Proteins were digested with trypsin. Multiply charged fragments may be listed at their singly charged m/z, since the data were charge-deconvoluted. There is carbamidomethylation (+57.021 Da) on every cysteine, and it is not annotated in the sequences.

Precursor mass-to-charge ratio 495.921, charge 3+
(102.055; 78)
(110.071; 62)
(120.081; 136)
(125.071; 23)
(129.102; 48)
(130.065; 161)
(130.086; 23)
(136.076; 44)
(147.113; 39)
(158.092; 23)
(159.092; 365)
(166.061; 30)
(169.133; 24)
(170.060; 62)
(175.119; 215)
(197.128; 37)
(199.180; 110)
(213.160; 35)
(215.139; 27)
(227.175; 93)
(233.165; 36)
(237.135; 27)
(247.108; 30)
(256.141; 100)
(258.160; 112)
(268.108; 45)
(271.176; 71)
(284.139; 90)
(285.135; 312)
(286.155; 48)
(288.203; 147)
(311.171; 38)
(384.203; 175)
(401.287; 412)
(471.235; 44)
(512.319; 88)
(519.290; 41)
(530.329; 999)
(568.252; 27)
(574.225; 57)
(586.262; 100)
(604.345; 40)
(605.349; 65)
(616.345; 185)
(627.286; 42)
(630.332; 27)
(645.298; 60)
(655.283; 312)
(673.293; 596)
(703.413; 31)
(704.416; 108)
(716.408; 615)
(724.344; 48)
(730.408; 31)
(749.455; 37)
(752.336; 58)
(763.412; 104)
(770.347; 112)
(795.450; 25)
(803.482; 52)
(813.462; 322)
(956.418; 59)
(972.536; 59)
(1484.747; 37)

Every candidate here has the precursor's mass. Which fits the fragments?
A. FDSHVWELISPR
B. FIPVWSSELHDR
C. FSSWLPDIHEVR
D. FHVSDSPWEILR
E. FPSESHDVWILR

D; FHVSDSPWEILR. In terms of matched b and y ions, the counts are 2 for A, 1 for B, 1 for C, 13 for D and 3 for E.

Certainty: 99%
Matched peaks: y1 +R = 175.119 | y2 +L = 288.203 | y3 +I = 401.287 | y4 +E = 530.329 | y5 +W = 716.408 | y6 +P = 813.462 | b2 +FH = 285.135 | b3 +V = 384.203 | b4 +S = 471.235 | b5 +D = 586.262 | b6 +S = 673.293 | b7 +P = 770.347 | b8 +W = 956.418 | y1-NH3 = 158.092 | y2-NH3 = 271.176 | y4-H2O = 512.319 | y6-H2O = 795.450 | b5-H2O = 568.252 | b6-H2O = 655.283 | b7-H2O = 752.336 | a6 = 645.298 | internal IL-CO = 199.180 | internal IL = 227.175 | internal HV = 237.135 | internal PW = 284.139 | imm(E) = 102.055 | imm(H) = 110.071 | imm(F) = 120.081 | imm(W) = 159.092